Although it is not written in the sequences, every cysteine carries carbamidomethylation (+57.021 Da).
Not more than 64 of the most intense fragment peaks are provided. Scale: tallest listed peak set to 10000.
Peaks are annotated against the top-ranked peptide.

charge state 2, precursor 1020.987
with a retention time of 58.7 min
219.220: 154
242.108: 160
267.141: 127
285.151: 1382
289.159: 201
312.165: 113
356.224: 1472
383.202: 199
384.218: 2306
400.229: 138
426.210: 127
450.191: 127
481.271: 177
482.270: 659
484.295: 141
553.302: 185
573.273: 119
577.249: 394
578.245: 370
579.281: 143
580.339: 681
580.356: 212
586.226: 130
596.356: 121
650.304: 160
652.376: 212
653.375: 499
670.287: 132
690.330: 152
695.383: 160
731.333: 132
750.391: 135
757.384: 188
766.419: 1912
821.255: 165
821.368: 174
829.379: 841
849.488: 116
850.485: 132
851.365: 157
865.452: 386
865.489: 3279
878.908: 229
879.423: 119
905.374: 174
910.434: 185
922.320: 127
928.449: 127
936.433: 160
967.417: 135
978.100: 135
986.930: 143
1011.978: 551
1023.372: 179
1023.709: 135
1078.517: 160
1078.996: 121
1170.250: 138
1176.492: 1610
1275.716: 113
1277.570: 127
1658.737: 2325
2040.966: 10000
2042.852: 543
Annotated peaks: 289.159 y2 +NR; 577.249 y4 +QC; 690.330 y5 +I; 1176.492 y9; 731.333 y11++ +WV; 829.379 y13++ +PV; 878.908 y14++ +V; 285.151 b3 +AVN; 384.218 b4 +V; 481.271 b5 +P; 580.339 b6 +V; 766.419 b7 +W; 865.489 b8 +V; 267.141 b3-H2O; 356.224 a4; 1011.978 p-H2O++; 2040.966 p; 383.202 internal PVW; 482.270 internal VPVW
Best candidate: AVNVPVWVPDNCIQCNR
Estimated probability: 99%
Mods: only the fixed ones
Molecular formula: C87H137N27O26S2
Theoretical neutral mass: 2039.9670 Da
Bond coverage: 9 of 16
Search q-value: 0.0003
Observed mass: 2039.959 Da
Termini: one end was not made by the enzyme
Order taken from the database: A1-N3, P9-C12, Q14-C15, N16-R17

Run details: The protein sample was treated with trypsin for digestion.